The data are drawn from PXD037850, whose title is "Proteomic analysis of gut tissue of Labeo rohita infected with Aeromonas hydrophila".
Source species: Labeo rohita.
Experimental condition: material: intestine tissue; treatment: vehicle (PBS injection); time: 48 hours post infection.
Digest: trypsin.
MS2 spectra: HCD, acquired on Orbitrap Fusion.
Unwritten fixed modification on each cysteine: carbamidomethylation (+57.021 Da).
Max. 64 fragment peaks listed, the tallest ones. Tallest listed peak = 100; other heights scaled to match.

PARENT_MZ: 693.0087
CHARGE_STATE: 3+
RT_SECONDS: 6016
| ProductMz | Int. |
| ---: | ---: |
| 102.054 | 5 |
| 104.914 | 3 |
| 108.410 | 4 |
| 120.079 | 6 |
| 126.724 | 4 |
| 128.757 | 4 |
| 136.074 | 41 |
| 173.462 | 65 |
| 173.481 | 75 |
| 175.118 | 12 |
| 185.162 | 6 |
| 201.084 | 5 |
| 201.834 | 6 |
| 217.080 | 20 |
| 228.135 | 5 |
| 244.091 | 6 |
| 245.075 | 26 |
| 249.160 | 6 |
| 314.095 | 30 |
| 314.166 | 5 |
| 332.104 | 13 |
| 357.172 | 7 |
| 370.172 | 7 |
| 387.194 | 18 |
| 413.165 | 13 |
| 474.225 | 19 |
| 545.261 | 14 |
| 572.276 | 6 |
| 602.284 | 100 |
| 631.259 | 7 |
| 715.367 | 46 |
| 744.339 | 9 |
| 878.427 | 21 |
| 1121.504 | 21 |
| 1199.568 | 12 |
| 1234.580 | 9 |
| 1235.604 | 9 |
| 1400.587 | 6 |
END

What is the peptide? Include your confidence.
1) DESVAELVLNEYLGASPDR (prob. 99%)

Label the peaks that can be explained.
- immonium E, 102.054
- immonium Y, 136.074
- y1+, 175.118
- int(AE), 201.084
- a2+, 217.080
- int(NE), 244.091
- b2+, 245.075
- b3-H2O+, 314.095
- int(AEL), 314.166
- b3+, 332.104
- int(LNE), 357.172
- y3-NH3+, 370.172
- y3+, 387.194
- b4-H2O+, 413.165
- y4+, 474.225
- y5+, 545.261
- y6+, 602.284
- b6+, 631.259
- y7+, 715.367
- b7+, 744.339
- y8+, 878.427
- y10+, 1121.504
- b11+, 1199.568
- y11+, 1234.580

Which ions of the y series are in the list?
y1, y3, y4, y5, y6, y7, y8, y10 and y11.

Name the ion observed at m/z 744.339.
m/z 744.339 = b7+; the first 7 residues (DESVAEL), charge 1+.

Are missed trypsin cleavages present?
No site was missed.